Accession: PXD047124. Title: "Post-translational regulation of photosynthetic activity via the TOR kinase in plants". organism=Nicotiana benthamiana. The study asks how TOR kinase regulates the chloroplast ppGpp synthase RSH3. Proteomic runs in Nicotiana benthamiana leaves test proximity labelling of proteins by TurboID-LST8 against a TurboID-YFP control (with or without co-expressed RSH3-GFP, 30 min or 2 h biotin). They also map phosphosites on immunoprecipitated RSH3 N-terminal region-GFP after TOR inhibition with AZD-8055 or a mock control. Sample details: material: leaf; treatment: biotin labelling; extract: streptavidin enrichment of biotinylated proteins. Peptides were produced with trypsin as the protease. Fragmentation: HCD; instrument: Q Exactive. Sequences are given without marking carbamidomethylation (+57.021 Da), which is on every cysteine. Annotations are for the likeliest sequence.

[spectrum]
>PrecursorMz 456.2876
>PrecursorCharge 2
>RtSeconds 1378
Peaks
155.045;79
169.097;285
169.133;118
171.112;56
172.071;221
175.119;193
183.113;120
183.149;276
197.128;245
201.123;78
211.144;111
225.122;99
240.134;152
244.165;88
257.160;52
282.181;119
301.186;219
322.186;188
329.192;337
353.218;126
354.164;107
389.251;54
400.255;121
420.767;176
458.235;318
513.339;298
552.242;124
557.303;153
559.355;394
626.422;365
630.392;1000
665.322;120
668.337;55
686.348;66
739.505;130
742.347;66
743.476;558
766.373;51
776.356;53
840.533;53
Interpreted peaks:
* 169.097 = b2
* 175.119 = y1
* 282.181 = b3
* 353.218 = b4
* 389.251 = y3
* 420.767 = y8^2
* 559.355 = y5
* 630.392 = y6
* 743.476 = y7
* 840.533 = y8
Assignment: APIAGILTR (0.99)
PTMs: none
Calculated monoisotopic mass: 910.5600 Da
Error: +0.7 ppm
Bond coverage: 6 of 8
Observed mass: 910.561 Da
Residues the ladder does not order: G5-I6, L7-T8